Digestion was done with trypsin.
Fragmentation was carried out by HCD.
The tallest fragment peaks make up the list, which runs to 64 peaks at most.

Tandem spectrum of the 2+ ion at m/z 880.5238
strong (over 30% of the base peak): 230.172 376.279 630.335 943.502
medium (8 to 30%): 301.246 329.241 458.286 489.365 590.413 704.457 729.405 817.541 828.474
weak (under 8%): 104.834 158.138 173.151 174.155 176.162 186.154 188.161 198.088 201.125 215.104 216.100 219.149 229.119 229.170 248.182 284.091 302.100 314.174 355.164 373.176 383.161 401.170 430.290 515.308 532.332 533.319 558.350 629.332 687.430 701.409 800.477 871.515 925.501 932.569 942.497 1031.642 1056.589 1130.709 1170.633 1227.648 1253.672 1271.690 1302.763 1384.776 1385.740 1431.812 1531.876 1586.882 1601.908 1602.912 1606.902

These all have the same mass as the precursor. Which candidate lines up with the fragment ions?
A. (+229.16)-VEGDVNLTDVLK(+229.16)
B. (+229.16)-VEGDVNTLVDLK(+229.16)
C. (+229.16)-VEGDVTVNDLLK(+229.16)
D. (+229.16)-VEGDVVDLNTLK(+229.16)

Option: D; peptide: (+229.16)-VEGDVVDLNTLK(+229.16).

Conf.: firm
Ion assignments: cleaved tag (230.17), b4 (630.34), y1 (376.28), b7 (943.50), a1 (301.25), b1 (329.24), b5 (729.41), b2 (458.29), y5 (817.54), y2 (489.37), y3 (590.41), b6 (828.47), y4 (704.46), a2 (430.29), b8 (1056.59), b9 (1170.63), y6 (932.57), y8 (1130.71), y7 (1031.64), a5 (701.41), b3 (515.31), precursor-H2O^2 (871.52), int(EGD) (302.10), y10 (1302.76), b10 (1271.69), b10-H2O (1253.67), y11 (1431.81), int(EGD-H2O) (284.09), int(DV) (215.10), int(NT) (216.10), y4-NH3 (687.43), a6 (800.48), int(EGDV) (401.17), int(DL-CO) (201.13), int(NT-H2O) (198.09), b7-H2O (925.50), int(DVV) (314.17), b11 (1384.78), int(DL) (229.12)